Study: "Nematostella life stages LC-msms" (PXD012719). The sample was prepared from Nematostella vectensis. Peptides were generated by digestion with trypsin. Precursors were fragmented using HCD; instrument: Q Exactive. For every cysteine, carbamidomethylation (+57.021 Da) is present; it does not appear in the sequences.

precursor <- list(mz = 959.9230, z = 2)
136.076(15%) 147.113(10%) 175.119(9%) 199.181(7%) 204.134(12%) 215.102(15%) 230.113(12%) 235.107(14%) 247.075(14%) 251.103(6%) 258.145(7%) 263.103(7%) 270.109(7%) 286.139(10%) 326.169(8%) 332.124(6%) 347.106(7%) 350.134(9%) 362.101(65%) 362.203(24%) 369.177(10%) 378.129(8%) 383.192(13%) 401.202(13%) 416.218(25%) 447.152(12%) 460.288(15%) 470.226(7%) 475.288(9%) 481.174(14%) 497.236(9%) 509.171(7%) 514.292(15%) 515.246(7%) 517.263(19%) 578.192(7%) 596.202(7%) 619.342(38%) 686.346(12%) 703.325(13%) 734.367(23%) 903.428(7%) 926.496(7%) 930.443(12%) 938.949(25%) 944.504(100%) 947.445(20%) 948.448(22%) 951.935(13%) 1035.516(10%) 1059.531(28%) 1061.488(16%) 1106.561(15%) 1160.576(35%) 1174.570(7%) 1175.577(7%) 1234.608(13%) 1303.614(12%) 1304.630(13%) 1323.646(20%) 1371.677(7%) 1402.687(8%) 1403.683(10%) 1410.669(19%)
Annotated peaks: 136.08 Imm-Y; 147.11 y1; 235.11 internal-FS; 247.08 b2; 251.10 internal-SY; 258.15 y2-NH3; 263.10 internal-DF; 286.14 internal-IDG; 326.17 internal-DPI; 332.12 internal-DFS-H2O; 350.13 internal-DFS; 362.10 b3; 362.20 y3; 378.13 internal-DDF; 383.19 internal-PIDG; 470.23 internal-PIDGS; 475.29 y4; 481.17 a4; 509.17 b4; 578.19 b5-H2O; 596.20 b5; 619.34 y6; 734.37 y7; 926.50 y9-H2O; 944.50 y9; 1059.53 y10; 1160.58 y11; 1323.65 y12; 1410.67 y13
Peptide matches:
- MDDFSYTDPIDGSISQK | near certain, 99%
Molecular formula: C82H123N19O32S; Share of listed intensity explained: 55%; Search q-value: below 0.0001; Protein match: phosphoglucomutase (alpha-D-glucose-1,6-bisphosphate-dependent) (NEMVEDRAFT_v1g235307, A7SDH5); Species: Nematostella vectensis; Observed mass: 1917.831 Da; Order not fixed by the main ion series: M1-D2, P9-I10, G12-S13, S15-Q16